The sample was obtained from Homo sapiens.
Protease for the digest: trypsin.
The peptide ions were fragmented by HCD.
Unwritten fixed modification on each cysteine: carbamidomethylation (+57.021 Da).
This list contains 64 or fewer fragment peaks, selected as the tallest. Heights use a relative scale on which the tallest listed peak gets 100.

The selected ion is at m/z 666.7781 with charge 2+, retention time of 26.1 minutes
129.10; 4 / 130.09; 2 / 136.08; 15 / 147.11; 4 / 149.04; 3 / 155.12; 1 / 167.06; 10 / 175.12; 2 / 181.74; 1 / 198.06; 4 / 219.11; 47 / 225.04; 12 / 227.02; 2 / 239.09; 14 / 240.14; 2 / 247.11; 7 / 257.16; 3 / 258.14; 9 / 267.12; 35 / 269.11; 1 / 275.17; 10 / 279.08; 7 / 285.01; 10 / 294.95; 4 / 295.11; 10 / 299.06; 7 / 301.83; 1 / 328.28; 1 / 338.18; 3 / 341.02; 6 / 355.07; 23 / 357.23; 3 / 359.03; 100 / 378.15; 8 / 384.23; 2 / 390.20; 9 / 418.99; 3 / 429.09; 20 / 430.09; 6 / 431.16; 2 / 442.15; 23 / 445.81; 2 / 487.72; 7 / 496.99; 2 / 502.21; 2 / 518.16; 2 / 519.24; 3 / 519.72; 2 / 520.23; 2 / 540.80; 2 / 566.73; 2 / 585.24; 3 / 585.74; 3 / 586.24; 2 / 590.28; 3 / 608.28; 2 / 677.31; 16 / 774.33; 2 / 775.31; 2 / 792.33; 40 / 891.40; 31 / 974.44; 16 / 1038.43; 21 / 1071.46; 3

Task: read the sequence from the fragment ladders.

Precursor m/z 666.7781 at 2+ works out to 1331.542 Da neutral mass.

Beginning at water plus a proton (19.018), read the y ions from the C-terminus:
y1 147.11: +128.09 = K
y2 275.17: +128.06 = Q
y3 390.20: +115.03 = D
y4 519.24: +129.04 = E
y5 590.28: +71.04 = A
y6 677.31: +87.03 = S
y7 792.33: +115.02 = D
y8 891.40: +99.07 = V
y9 1038.43: +147.03 = M(+15.99)
Whole peptide (MH+) minus the last y ion: 294.12 = possibly F + F, or F + M(+15.99), or M + Y

The b ladder begins at 1.007 (a proton) and is read from the N-terminus:
b2 295.11: +294.10 = possibly F + M(+15.99), or M + Y
b3 442.15: +147.04 = M(+15.99)

Result: [294.10]M(+15.99)VDSAEDQK, incomplete where a mass is shown.

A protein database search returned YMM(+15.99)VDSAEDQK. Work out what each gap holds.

YM accounts for the 294.10 gap (calc. 294.104).
The whole peptide comes to 1331.537 Da, against 1331.542 measured.

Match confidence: 99%
Ions assigned: y7 (792.33), a2 (267.12), y8 (891.40), b3 (442.15), y9 (1038.43), y6 (677.31), y9-CH4SO (974.44), Y immonium (136.08), y2 (275.17), b2 (295.11), y2-NH3 (258.14), y3 (390.20), b3-CH4SO (378.15), int(MM(+15.99)) (279.08), y9-CH4SO^2+ (487.72), int(M(+15.99)V) (247.11), y1 (147.11), y1-H2O (129.10), y2-H2O (257.16), y5 (590.28), y4 (519.24), y10^2+ isotope (585.74), y10^2+ (585.24), y4-NH3 (502.21), y7-NH3 (775.31), y7-H2O (774.33), y9^2+ (519.72), y1-NH3 (130.09)